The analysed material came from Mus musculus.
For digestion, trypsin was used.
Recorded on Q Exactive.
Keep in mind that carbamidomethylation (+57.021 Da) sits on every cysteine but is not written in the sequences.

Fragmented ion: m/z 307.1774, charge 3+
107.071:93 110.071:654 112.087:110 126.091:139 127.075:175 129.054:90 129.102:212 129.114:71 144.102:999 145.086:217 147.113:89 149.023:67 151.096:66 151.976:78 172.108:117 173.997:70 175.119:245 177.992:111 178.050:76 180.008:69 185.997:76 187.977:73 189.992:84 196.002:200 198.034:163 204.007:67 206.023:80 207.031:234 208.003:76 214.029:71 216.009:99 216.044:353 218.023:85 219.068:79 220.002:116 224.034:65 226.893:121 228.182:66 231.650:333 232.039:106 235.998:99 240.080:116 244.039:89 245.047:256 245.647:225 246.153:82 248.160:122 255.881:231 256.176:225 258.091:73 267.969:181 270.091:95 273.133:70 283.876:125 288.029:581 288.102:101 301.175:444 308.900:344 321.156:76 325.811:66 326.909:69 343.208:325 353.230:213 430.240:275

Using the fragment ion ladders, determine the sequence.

The precursor m/z of 307.1774 at charge 3+ translates to a neutral mass of 918.510 Da.

The y series goes from the C-terminus, and its starting value is water plus a proton (19.018):
y1 175.119: +156.101 = R
y2 246.153: +71.034 = A
y3 343.208: +97.055 = P
y4 430.240: +87.032 = S
Gap between the last y ion and the whole peptide (MH+): 489.28 = an unresolved gap

b ladder from the N-terminus, baseline proton = 1.007:
b2 256.176: +255.169 = a gap (could be R + V, in either order)
b3 353.230: +97.054 = P

The complement of y 430.240 lies 137.05 from b 353.230: H

Partial sequence: {255.169}PHSPAR.

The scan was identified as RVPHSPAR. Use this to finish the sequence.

RV accounts for the 255.169 gap (calc. 255.170).
The whole peptide comes to 918.515 Da, against 918.510 measured.

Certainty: 0.98
Ions assigned: {"immonium H": 110.07, "immonium R-NH3": 112.09, "a1": 129.11, "y3^2": 172.11, "y1": 175.12, "a2": 228.18, "b4^2": 245.65, "y2": 246.15, "b2": 256.18, "precursor-H2O^3": 301.18, "y3": 343.21, "b3": 353.23, "y4": 430.24}